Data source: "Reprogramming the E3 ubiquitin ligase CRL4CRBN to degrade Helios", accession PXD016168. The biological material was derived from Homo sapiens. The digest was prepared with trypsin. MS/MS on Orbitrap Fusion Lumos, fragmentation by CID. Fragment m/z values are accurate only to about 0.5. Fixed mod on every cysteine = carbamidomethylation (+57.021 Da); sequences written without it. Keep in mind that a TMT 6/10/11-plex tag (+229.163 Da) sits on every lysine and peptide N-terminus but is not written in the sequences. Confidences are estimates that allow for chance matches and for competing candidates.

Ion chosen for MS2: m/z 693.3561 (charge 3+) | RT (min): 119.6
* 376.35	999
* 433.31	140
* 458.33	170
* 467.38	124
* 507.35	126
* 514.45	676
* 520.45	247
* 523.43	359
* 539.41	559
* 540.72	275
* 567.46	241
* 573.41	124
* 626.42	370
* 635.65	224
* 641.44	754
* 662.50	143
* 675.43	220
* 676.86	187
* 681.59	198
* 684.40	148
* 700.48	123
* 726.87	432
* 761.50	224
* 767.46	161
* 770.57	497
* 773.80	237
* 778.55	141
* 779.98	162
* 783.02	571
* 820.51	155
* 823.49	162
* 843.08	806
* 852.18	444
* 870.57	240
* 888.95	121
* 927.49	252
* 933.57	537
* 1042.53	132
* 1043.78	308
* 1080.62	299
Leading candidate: YNPDTLFQDESYK
ID confidence: near certain, 99%
Alternative assignments: -
Formula: C89[13C]8H142N18[15N]2O30 | Precursor error: +2.6 ppm | Bond coverage: 9 of 12 | Species: Homo sapiens
Peak annotations: 376.35 -> y1, 458.33 -> b6-H2O^2, 467.38 -> b6^2, 507.35 -> b2, 539.41 -> y2, 540.72 -> b7^2, 573.41 -> y7^2, 626.42 -> y3, 662.50 -> b9^2, 726.87 -> b10^2, 761.50 -> b11-H2O^2, 770.57 -> b11^2, 820.51 -> b5, 843.08 -> b12-H2O^2, 852.18 -> b12^2, 870.57 -> y5, 933.57 -> b6, 1080.62 -> b7